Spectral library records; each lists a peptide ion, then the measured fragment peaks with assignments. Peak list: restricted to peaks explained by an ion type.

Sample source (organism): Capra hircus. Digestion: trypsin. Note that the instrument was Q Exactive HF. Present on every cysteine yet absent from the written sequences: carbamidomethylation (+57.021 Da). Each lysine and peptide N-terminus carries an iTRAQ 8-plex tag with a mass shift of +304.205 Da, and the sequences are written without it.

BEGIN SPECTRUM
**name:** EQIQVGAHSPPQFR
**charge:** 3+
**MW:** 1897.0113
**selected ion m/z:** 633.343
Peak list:
> (101.071,29) [imm(Q)]
> (102.055,5) [imm(E)]
> (110.071,100) [imm(H)]
> (129.066,5) [int GA]
> (157.097,8) [int VG]
> (158.093,4) [y1-17]
> (175.119,17) [y1]
> (185.092,3) [int SP]
> (197.103,5) [int HS-28]
> (209.103,4) [int AH]
> (225.098,12) [int HS]
> (226.119,7) [int PQ]
> (242.150,4) [int QI]
> (266.124,4) [int GAH]
> (305.161,3) [y2-17]
> (322.187,3) [y2]
> (322.679,3) [y5(2+)]
> (323.171,5) [int PPQ]
> (425.720,4) [y7-18(2+)]
> (434.251,41) [b1]
> (470.242,4) [y8(2+)]
> (530.271,8) [y4-17]
> (534.316,7) [a2]
> (547.300,16) [y4]
> (562.310,70) [b2]
> (584.320,12) [b8(2+)]
> (627.326,21) [y5-17]
> (644.351,67) [y5]
> (647.399,9) [a3]
> (675.394,30) [b3]
> (731.383,42) [y6]
> (775.459,5) [a4]
> (803.452,30) [b4]
> (868.443,14) [y7]
> (902.523,7) [b5]
> (939.474,5) [y8]
> (959.542,13) [b6]
> (996.503,21) [y9]
> (1002.587,4) [a7]
> (1030.578,12) [b7]
> (1095.567,10) [y10]
> (1223.609,4) [y11]
END SPECTRUM
Estimated probability: 0.99

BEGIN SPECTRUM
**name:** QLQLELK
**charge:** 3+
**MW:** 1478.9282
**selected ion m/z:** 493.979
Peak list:
> (101.071,31) [imm(Q)]
> (102.055,18) [imm(E)]
> (305.209,33) [tag ion]
> (405.269,18) [a1]
> (433.265,100) [b1]
> (451.314,64) [y1]
> (459.283,7) [y5-17(2+)]
> (518.356,8) [a2]
> (546.350,31) [b2]
> (564.397,21) [y2]
> (674.409,32) [b3]
END SPECTRUM
Estimated probability: 0.95

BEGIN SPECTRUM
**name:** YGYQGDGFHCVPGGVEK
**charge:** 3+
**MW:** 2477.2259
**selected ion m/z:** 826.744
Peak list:
> (110.071,100) [imm(H)]
> (129.103,3) [int GV-28]
> (133.043,4) [imm(C(cam))]
> (136.076,8) [imm(Y)]
> (157.097,2) [int GV]
> (212.103,5) [int PGG]
> (298.096,7) [int HC]
> (305.209,7) [tag ion]
> (342.155,5) [int GFH]
> (440.213,4) [int PGGVE]
> (440.279,5) [a1]
> (451.316,14) [y1]
> (468.273,19) [b1]
> (525.296,8) [b2]
> (562.347,3) [y2-18]
> (580.355,7) [y2]
> (660.362,4) [a3]
> (665.312,9) [b9(2+)]
> (665.809,9) [b9(2+) M+1]
> (688.357,9) [b3]
> (736.449,4) [y4]
> (745.329,4) [b10(2+)]
> (793.469,8) [y5]
> (816.417,9) [b4]
> (890.520,32) [y6]
> (988.461,12) [b6]
> (1045.485,18) [b7]
> (1164.558,15) [a8]
> (1192.552,28) [b8]
END SPECTRUM
Estimated probability: 0.99